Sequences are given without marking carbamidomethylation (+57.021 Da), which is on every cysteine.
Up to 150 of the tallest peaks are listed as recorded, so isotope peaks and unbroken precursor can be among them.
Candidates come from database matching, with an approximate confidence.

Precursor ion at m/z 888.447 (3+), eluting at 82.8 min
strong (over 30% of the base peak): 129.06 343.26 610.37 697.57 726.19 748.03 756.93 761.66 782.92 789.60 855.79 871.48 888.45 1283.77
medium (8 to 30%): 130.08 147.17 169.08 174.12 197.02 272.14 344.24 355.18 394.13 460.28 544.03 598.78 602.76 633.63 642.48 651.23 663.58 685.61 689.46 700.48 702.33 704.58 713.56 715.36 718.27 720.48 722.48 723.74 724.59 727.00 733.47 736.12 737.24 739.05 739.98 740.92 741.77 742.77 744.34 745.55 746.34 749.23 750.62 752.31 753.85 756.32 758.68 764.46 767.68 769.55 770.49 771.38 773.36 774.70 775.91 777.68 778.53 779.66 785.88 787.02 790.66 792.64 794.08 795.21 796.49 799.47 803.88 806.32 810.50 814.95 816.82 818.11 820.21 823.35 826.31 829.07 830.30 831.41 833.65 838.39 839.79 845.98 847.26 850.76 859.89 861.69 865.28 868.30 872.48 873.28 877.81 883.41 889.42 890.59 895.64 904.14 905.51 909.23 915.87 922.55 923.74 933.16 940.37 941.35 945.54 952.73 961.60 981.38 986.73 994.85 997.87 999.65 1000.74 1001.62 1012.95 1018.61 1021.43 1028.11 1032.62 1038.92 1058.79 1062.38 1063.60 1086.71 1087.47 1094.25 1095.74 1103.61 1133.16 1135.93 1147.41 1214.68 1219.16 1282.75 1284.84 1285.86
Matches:
1. KPPAPPSPVQSQS(ph)PSTNWSPAVPVK (confidence 0.70)
2. KPPAPPSPVQS(ph)QSPSTNWSPAVPVK (confidence 0.10)
3. KPPAPPSPVQSQSPS(ph)TNWSPAVPVK (confidence 0.10)
These differ only in where the modification sits.
Protein's organism: Homo sapiens
Measured neutral mass: 2662.319 Da
Interpreted peaks, taking the likeliest candidate: 129.06 -> y1-H2O, 147.17 -> y1, 343.26 -> y3, 394.13 -> b4, 610.37 -> y6, 697.57 -> y7, 789.60 -> y14(2+), 855.79 -> parent-H3PO4(3+), 871.48 -> b9, 872.48 -> b9+i, 883.41 -> y8, 999.65 -> b10, 1000.74 -> b10+i, 1214.68 -> b12, 1282.75 -> y12, 1283.77 -> b13-H3PO4, 1284.84 -> b13-H3PO4+i

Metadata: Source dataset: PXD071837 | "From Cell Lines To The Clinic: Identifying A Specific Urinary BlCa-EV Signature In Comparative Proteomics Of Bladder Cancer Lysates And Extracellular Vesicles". The sample was obtained from Homo sapiens. The protein sample was treated with trypsin for digestion. Run on Orbitrap Eclipse, fragmented with HCD. Expect fragment mass errors of up to 0.5 m/z.